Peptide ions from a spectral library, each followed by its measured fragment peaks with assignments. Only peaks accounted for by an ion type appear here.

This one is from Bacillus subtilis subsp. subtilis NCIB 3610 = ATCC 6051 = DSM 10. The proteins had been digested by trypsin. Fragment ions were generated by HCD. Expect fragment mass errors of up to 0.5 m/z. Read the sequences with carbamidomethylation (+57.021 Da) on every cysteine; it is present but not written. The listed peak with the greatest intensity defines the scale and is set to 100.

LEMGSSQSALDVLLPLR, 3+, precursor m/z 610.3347
243.17 38 b2+
271.18 10 y2-NH3+
368.16 19 y3-NH3+
374.21 11 b3+
385.19 96 y3+
386.21 17 y3+ iso1
401.83 24 b8-H2O++
431.15 11 b4+
437.27 19 b9-H2O++
446.23 22 b9++
498.27 100 y4+
499.38 15 y4+ iso1
593.28 10 y5-H2O+
705.23 10 a7+
710.38 35 y6+
711.45 13 y6+ iso1
802.25 12 b8-H2O+
825.46 64 y7+
826.52 24 y7+ iso1
873.34 10 b9-H2O+
891.32 14 b9+
938.56 23 y8+
1119.42 24 b11+
1120.44 15 b11+ iso1
Conf.: 0.99

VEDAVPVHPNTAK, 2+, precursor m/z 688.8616
201.04 28 a2+ or y2-NH3+
218.11 54 y2+
229.12 27 b2+
316.06 51 a3+
326.01 14 b3-H2O+
334.13 15 y6++
344.09 47 b3+
387.09 16 a4+
415.20 69 b4+
432.29 14 y8++
486.16 16 a5+
530.09 53 y5+
667.11 20 y6+
863.35 100 y8+
864.29 47 y8+ iso1
1131.48 18 y11-NH3+ or a11+
Conf.: 0.98

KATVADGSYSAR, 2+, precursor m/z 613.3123
283.22 9 b3-H2O+
284.19 16 b3-NH3+
301.16 19 b3+
333.20 10 y3+
372.20 25 a4+
382.19 16 b4-H2O+
400.23 28 b4+
453.25 8 b5-H2O+
471.13 10 b5+
496.14 10 y4+
586.18 15 b6+
640.17 93 y6+
755.26 56 y7+
826.30 100 y8+
925.33 30 y9+
1009.30 12 y10-NH3+
1026.38 45 y10+
1080.43 10 y11-NH3+
1081.39 7 y11-NH3+ iso1
1097.39 20 y11+
Conf.: 0.99

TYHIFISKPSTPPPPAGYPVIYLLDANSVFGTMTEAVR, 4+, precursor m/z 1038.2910
274.19 12 y2+
345.21 25 y3+
402.13 51 b3+
403.14 14 b3+ iso1
474.18 14 y4+
575.16 20 y5+
638.41 10 b11++
662.25 20 b5+
685.00 46 b19+++
706.27 18 y6+
775.38 30 b6+
807.32 19 y7+
847.29 15 y8-NH3+
864.27 64 y8+
865.31 34 y8+ iso1
990.56 21 b8+
1011.45 100 y9+
1012.47 57 y9+ iso1
1110.49 32 y10+
1111.40 25 y10+ iso1
1132.46 19 b21++
1197.52 18 y11+
Conf.: 0.99